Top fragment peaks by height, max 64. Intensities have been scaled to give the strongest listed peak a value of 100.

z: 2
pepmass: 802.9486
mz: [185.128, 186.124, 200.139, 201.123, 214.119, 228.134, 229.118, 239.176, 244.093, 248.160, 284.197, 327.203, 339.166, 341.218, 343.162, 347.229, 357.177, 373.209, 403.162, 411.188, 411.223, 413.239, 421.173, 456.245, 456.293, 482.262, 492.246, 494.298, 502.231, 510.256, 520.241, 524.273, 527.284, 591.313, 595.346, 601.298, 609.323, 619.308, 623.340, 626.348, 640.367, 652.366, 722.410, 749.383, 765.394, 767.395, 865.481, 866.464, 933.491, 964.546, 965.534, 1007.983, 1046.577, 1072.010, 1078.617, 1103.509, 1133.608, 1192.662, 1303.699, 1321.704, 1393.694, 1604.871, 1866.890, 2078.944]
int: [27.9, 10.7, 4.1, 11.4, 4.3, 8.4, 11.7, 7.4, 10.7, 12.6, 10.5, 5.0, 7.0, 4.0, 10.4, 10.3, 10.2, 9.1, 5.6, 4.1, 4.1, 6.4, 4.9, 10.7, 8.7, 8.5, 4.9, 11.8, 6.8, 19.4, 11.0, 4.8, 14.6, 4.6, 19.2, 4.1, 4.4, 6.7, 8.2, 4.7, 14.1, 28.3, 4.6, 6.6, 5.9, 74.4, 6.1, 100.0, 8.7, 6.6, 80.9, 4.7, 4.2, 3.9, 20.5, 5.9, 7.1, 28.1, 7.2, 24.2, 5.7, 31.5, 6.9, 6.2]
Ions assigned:
| m/z | ion |
|---|---|
| 248.160 | y2 |
| 347.229 | y3 |
| 494.298 | y4 |
| 595.346 | y5 |
| 652.366 | y6 |
| 767.395 | y7 |
| 866.464 | y8 |
| 965.534 | y9 |
| 1078.617 | y10 |
| 1192.662 | y11 |
| 1321.704 | y12 |
| 185.128 | b2 |
| 284.197 | b3 |
| 413.239 | b4 |
| 527.284 | b5 |
| 640.367 | b6 |
| 749.383 | y7-H2O |
| 1303.699 | y12-H2O |
| 510.256 | b5-NH3 |
| 623.340 | b6-NH3 |
| 722.410 | b7-NH3 |
| 200.139 | int(NL-CO) |
| 201.123 | int(VT) |
| 228.134 | int(NL) |
| 229.118 | int(VE) |
| 244.093 | int(EN) |
| 327.203 | int(NLV) |
| 339.166 | int(ENL-H2O) |
| 343.162 | int(VEN) |
| 357.177 | int(ENL) |
| 421.173 | int(N[Deamidated]GTF) |
| 456.245 | int(VENL) |
Best match: LAVENLVVN[Deamidated]GTFVTK (confident)
Mods: deamidation on N9 | Error: +0.3 ppm | Intensity explained: 74% | Bond coverage: 12 of 14 | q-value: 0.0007 | Source protein: 27S pre-rRNA (guanosine(2922)-2'-O)-methyltransferase (SPB1, P25582) | Protein positions: 145-159 | Protein's organism: Saccharomyces cerevisiae | Measured neutral mass: 1603.883 Da

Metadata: Sample organism: Saccharomyces cerevisiae. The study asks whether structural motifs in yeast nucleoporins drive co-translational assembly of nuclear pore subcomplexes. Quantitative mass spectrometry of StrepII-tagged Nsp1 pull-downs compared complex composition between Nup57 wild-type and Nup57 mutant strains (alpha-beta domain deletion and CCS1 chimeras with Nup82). Sample details: material: affinity pull-down eluate. The protein sample was treated with trypsin for digestion. Instrument used: Orbitrap Fusion Lumos. Fragments with a clear isotope pattern were recalculated as singly charged ions.